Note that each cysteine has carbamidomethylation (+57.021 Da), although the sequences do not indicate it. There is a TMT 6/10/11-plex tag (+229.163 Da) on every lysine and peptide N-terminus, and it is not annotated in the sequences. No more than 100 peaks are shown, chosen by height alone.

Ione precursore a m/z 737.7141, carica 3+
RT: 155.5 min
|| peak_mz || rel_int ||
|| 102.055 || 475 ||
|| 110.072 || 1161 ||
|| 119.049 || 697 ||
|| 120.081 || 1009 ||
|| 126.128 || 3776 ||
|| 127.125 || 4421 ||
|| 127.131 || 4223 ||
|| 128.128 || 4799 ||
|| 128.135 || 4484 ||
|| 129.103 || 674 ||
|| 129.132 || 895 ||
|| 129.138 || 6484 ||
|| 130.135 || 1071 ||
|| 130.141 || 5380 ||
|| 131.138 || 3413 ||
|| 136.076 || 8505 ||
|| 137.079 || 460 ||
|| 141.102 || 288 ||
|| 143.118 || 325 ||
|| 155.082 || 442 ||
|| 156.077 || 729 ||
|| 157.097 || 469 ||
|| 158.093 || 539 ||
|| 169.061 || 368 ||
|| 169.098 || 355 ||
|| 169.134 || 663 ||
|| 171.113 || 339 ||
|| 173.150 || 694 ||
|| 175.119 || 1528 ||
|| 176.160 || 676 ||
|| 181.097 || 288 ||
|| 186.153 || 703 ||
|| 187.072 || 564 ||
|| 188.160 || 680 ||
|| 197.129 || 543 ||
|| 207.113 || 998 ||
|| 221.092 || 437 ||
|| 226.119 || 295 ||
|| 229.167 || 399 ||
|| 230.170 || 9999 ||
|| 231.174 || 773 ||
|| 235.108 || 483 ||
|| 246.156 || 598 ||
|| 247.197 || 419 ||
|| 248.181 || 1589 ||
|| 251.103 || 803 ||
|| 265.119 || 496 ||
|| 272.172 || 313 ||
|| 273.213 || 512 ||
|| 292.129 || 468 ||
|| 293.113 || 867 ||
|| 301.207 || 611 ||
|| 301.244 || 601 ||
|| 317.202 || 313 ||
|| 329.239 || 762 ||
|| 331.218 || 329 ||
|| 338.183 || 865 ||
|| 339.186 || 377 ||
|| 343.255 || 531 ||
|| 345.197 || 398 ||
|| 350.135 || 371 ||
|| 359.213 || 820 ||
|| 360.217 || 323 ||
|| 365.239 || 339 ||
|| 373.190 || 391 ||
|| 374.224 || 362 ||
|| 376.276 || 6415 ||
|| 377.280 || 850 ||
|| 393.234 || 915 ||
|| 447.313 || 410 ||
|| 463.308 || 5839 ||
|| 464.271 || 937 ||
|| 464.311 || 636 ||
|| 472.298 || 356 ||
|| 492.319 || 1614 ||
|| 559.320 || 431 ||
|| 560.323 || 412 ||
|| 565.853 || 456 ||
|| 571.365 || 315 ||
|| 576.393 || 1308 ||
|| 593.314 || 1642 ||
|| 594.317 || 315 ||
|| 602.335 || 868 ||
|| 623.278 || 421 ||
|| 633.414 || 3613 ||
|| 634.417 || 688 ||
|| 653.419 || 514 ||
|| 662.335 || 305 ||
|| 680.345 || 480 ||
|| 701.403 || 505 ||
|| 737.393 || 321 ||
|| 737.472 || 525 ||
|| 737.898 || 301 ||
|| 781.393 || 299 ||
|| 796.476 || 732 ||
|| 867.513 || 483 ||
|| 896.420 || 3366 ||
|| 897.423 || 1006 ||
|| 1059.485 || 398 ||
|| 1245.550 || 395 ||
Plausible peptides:
#1 YAESTDYEGVAYGLSK - 99%
Theoretical neutral mass: 2210.1149 Da
Precursor error: +2.5 ppm
Share of listed intensity explained: 76%
Bond coverage: 14 of 15
Measured neutral mass: 2210.120 Da
Fragment matches: 102.055 -> imm. E | 126.128 -> reporter ion | 127.125 -> reporter ion | 127.131 -> reporter ion | 128.128 -> reporter ion | 128.135 -> reporter ion | 129.103 -> int GV-CO | 129.132 -> reporter ion | 129.138 -> reporter ion | 130.135 -> reporter ion | 130.141 -> reporter ion | 131.138 -> reporter ion | 136.076 -> imm. Y | 137.079 -> imm. Y iso1 | 143.118 -> int VA-CO | 157.097 -> int GV | 169.061 -> int EG-H2O | 171.113 -> int VA | 187.072 -> int EG | 207.113 -> int AY-CO | 221.092 -> int YG | 230.170 -> intact tag | 231.174 -> intact tag iso1 | 235.108 -> int AY | 265.119 -> int YE-CO | 292.129 -> int AYG | 293.113 -> int YE | 350.135 -> int YEG | 365.239 -> a1 | 376.276 -> y1 | 377.280 -> y1 iso1 | 393.234 -> b1 | 463.308 -> y2 | 464.271 -> b2 | 464.311 -> y2 iso1 | 576.393 -> y3 | 593.314 -> b3 | 594.317 -> b3 iso1 | 633.414 -> y4 | 634.417 -> y4 iso1 | 662.335 -> b4-H2O | 680.345 -> b4 | 781.393 -> b5 | 796.476 -> y5 | 867.513 -> y6 | 896.420 -> b6 | 897.423 -> b6 iso1 | 1059.485 -> b7 | 1245.550 -> b9

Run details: organism=Emiliania huxleyi. Protease used: trypsin. Instrument = Q Exactive HF; fragmentation = HCD.